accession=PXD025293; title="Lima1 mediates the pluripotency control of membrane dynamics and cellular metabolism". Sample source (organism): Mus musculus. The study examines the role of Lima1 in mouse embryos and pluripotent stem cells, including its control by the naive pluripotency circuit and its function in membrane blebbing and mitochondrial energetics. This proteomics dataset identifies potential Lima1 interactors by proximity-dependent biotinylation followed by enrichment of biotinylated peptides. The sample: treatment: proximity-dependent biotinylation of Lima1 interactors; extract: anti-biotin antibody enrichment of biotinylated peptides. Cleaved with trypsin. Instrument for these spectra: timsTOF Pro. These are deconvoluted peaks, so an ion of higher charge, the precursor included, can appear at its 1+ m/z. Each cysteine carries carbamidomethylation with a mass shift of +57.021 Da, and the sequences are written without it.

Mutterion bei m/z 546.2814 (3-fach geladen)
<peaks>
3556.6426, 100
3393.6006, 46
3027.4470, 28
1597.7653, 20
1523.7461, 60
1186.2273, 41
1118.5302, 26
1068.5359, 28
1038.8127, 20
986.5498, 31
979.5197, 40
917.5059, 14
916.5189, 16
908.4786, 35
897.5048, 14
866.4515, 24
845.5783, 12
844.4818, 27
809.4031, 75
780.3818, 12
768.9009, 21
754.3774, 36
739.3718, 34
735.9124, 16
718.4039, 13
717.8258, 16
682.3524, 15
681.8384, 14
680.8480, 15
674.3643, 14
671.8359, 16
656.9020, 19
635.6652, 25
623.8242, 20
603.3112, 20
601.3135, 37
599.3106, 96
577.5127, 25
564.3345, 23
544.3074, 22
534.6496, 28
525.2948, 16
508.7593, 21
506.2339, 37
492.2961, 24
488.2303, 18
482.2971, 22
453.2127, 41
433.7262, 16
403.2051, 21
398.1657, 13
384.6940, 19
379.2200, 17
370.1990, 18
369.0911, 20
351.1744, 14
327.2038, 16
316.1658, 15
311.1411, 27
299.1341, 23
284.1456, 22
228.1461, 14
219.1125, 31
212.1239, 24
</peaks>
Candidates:
  IYYFAAVAHLHM[Oxidation]GK (confidence 99%)
Precursor error: -0.5 ppm
Matched intensity: 29%
Cleavages seen: 9 of 13
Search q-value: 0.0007
Species: Mus musculus
Measured neutral mass: 1635.822 Da
Residues whose order the peaks leave open: F4-A5, A8-H9, M12-K14
Assigned peaks:
ion	m/z
y3	351.17
int(YFAA)	453.21
y4	488.23
y11^2+	599.31
y5	601.31
y12^2+	680.85
y7	809.40
y8-CH4SO	844.48
y8	908.48
y9	979.52
y10-CH4SO	986.55
y13	1523.75